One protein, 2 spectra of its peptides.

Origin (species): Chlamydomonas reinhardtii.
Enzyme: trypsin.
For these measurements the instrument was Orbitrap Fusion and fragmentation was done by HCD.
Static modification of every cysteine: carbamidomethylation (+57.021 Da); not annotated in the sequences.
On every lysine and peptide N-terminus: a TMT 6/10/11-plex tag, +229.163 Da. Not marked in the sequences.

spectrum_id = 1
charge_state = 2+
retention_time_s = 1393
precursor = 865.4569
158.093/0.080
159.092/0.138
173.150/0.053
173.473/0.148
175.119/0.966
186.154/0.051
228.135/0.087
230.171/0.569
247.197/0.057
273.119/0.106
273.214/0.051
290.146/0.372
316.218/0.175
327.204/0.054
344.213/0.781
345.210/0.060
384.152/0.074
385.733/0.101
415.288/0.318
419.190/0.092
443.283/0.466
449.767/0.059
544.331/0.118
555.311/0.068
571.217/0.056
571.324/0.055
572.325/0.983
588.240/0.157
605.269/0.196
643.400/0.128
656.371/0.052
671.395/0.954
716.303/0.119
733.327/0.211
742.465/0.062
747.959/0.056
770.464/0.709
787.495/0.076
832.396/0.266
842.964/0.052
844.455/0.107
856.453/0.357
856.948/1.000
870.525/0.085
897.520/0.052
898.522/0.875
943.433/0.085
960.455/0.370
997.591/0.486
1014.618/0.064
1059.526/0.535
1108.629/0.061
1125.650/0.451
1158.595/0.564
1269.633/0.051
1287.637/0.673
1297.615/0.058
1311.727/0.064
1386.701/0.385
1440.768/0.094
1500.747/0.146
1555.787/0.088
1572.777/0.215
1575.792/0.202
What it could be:
  NVEVVQVQWEDR (confidence 99%)
Labelled peaks: y1 175.119; y2 290.146; y3 419.190; y4 605.269; y5 733.327; y6 832.396; y7 960.455; y8 1059.526; y9 1158.595; y10 1287.637; y11 1386.701; b1 344.213; b2 443.283; b3 572.325; b4 671.395; b5 770.464; b6 898.522; b7 997.591; b8 1125.650; b9 1311.727; b10 1440.768; b11 1555.787; y1-NH3 158.093; y2-NH3 273.119; y4-NH3 588.240; y5-NH3 716.303; y7-NH3 943.433; y10-H2O 1269.633; b8-NH3 1108.629; a1 316.218; a2 415.288; a3 544.331; a4 643.400; a5 742.465; a6 870.525; precursor-H2O++ 856.453; precursor-NH3++ 856.948; int(VQ) 228.135; int(VVQ) 327.204; imm. W 159.092; tag ion 230.171

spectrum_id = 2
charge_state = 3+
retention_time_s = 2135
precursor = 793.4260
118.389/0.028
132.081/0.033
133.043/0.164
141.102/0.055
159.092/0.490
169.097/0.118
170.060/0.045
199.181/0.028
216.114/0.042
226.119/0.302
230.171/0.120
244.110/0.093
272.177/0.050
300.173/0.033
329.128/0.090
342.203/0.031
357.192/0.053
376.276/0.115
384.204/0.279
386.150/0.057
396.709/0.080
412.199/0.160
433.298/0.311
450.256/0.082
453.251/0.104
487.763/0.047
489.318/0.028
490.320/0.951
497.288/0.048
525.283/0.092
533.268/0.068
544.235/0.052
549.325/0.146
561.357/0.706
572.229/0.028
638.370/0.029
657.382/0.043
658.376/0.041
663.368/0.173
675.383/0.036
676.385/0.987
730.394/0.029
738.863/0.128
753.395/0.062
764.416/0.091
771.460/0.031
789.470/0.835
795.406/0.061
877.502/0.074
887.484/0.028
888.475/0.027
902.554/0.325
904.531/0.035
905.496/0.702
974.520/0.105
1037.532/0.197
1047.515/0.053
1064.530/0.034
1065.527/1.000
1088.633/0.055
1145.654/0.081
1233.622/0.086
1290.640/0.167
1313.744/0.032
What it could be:
  GYVNELCPAGWLLDAGGK (confidence 99%)
Labelled peaks: y1 376.276; y2 433.298; y3 490.320; y4 561.357; y5 676.385; y6 789.470; y7 902.554; y8 1088.633; y9 1145.654; y11 1313.744; y11++ 657.382; b2 450.256; b3 549.325; b4 663.368; b6 905.496; b7 1065.527; b9 1233.622; b10 1290.640; y5-H2O 658.376; y6-H2O 771.460; y17-H2O++ 1037.532; b6-H2O 887.484; b6-NH3 888.475; b7-H2O 1047.515; a6 877.502; int(PA-CO) 141.102; int(PA) 169.097; int(GW-CO) 216.114; int(PAG) 226.119; int(GW) 244.110; int(WL-CO) 272.177; int(WL) 300.173; int(CPA) 329.128; int(LLD) 342.203; int(GWL) 357.192; int(CPAG) 386.150; int(PAGW) 412.199; int(PAGWL) 525.283; int(PAGWLL) 638.370; imm. C(cam) 133.043; imm. W 159.092; tag ion 230.171

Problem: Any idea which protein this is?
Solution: Pherophorin domain-containing protein (CHLRE_06g272250v5, A0A2K3DNE7).

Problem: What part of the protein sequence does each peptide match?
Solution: NVEVVQVQWEDR (482-493), GYVNELCPAGWLLDAGGK (535-552).

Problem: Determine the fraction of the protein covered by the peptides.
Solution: 4% of the protein: 30 of 758 residues.